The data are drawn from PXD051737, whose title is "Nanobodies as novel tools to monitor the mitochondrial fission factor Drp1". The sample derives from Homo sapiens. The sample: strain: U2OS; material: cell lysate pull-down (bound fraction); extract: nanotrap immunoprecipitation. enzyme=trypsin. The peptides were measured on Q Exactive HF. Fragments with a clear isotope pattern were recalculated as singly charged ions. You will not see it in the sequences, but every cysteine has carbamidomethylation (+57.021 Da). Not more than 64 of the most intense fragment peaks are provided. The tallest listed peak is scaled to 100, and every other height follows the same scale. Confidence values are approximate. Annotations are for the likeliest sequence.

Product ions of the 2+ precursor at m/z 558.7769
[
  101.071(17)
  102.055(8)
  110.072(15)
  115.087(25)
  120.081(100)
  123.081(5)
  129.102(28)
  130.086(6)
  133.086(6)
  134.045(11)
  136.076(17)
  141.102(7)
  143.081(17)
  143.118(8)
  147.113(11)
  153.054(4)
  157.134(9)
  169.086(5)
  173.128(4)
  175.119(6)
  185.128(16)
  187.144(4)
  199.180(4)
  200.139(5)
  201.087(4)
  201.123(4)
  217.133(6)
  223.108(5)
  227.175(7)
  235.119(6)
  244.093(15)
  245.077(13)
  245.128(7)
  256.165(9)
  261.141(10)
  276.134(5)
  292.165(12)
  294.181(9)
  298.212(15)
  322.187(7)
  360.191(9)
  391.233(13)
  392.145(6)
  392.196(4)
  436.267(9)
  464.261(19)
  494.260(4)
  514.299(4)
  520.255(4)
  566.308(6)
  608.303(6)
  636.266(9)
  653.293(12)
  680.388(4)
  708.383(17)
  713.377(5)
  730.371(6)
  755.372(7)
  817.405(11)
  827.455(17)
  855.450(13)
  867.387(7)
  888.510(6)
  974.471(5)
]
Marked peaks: 101.071 imm. Q | 110.072 imm. H | 115.087 a2 | 120.081 imm. F | 134.045 y1 | 143.081 b2 | 157.134 internal-AL-CO | 185.128 internal-AL | 217.133 internal-PF-CO | 235.119 internal-HP | 244.093 y2-H2O | 245.077 y2-NH3 | 245.128 internal-PF | 256.165 b3 | 276.134 internal-FQ | 322.187 internal-LAH | 392.145 y3-NH3 | 392.196 internal-PFF | 436.267 a5 | 464.261 b5 | 520.255 internal-PFFQ | 636.266 y5-NH3 | 653.293 y5 | 680.388 a7 | 708.383 b7 | 827.455 a8 | 855.450 b8 | 974.471 y8
Sequences that fit:
1. AALAHPFFQD 99%
PTMs: none; Formula: C53H73N13O14; Intensity explained: 59%; Backbone bonds with an ion: 6 of 9; Protein: Cyclin-dependent kinase 2 (CDK2, P24941); Location: 279-288; Taxon: Homo sapiens